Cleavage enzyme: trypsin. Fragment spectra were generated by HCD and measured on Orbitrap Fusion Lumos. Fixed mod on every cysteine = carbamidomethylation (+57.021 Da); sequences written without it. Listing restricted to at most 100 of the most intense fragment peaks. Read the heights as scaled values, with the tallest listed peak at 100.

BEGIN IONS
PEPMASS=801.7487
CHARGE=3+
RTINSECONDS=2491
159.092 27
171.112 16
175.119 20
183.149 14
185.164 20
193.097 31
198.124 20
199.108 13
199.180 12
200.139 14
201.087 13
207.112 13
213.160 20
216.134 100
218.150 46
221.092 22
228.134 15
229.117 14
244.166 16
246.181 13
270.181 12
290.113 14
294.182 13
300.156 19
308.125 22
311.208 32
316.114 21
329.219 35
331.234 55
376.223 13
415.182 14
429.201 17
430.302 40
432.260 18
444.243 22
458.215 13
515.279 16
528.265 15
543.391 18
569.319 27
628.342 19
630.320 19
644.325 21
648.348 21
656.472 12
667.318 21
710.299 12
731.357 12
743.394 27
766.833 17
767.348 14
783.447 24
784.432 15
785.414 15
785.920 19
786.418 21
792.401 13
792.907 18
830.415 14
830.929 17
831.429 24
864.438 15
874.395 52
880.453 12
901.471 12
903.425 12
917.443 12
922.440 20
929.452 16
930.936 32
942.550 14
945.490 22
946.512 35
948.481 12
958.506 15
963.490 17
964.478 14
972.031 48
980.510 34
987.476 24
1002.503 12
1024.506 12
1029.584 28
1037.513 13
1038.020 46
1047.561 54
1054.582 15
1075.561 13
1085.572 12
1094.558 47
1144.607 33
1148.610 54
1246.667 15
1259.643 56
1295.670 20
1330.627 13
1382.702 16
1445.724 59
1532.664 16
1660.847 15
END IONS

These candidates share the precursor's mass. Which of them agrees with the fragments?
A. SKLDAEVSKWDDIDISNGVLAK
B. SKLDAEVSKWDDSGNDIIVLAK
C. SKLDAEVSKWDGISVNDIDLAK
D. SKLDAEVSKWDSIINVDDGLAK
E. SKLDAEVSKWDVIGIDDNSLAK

Final answer: B, SKLDAEVSKWDDSGNDIIVLAK. Matched fragment ions of the b and y series: 24 for A, 29 for B, 20 for C, 21 for D and 20 for E.

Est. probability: 0.99
What each peak is: 218.150 y2; 331.234 y3; 430.302 y4; 543.391 y5; 656.472 y6; 942.550 y9; 1029.584 y10; 1445.724 y13; 1660.847 y15; 830.929 y15(2+); 880.453 y16(2+); 980.510 y18(2+); 1038.020 y19(2+); 1094.558 y20(2+); 216.134 b2; 329.219 b3; 444.243 b4; 515.279 b5; 644.325 b6; 743.394 b7; 830.415 b8; 958.506 b9; 1144.607 b10; 1259.643 b11; 630.320 b11(2+); 731.357 b13(2+); 874.395 b16(2+); 930.936 b17(2+); 987.476 b18(2+); 200.139 y2-H2O; 1085.572 y20-H2O(2+); 198.124 b2-H2O; 199.108 b2-NH3; 311.208 b3-H2O; 185.164 int IV-CO; 201.087 int AE; 213.160 int IV; 229.117 int LD; 300.156 int LDA; 316.114 int DAE; 415.182 int DAEV; 429.201 int LDAE; 159.092 imm. W; 831.429 y15(2+) M+1